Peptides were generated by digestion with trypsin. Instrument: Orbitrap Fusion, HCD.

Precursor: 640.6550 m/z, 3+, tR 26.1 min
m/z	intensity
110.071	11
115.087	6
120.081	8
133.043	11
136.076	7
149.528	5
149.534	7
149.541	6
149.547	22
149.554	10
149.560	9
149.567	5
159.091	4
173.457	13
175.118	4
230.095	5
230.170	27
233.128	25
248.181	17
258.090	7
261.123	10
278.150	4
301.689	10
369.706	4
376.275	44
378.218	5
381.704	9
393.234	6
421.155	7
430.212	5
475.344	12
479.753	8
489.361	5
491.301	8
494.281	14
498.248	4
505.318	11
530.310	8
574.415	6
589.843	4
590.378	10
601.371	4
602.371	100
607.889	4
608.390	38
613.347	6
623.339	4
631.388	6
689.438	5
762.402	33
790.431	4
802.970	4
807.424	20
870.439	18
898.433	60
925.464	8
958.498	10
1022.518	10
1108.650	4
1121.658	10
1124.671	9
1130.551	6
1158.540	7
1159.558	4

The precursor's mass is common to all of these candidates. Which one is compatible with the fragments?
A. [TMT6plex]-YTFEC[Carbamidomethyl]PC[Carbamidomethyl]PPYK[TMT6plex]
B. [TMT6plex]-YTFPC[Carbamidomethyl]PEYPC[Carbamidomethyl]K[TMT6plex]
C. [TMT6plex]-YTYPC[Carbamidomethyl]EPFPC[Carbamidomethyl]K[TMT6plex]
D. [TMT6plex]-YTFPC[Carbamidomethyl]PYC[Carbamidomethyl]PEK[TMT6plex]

(D)
A count of matched b and y ions gives 3 for A, 6 for B, 3 for C and 12 for D.

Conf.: near certain
Peak annotations: 602.371 = y3 | 898.433 = b5 | 376.275 = y1 | 762.402 = y4 | 230.170 = tag ion | 233.128 = internal PY-CO | 870.439 = a5 | 494.281 = b2 | 133.043 = imm C(cam) | 505.318 = y2 | 1022.518 = y6 | 301.689 = y3++ | 261.123 = internal PY | 381.704 = y4++ | 925.464 = y5 | 120.081 = imm F | 136.076 = imm Y | 258.090 = internal PC[Carbamidomethyl] | 1158.540 = b7 | 421.155 = internal C[Carbamidomethyl]PY | 1130.551 = a7 | 393.234 = b1 | 230.095 = internal PC[Carbamidomethyl]-CO | 623.339 = b3-H2O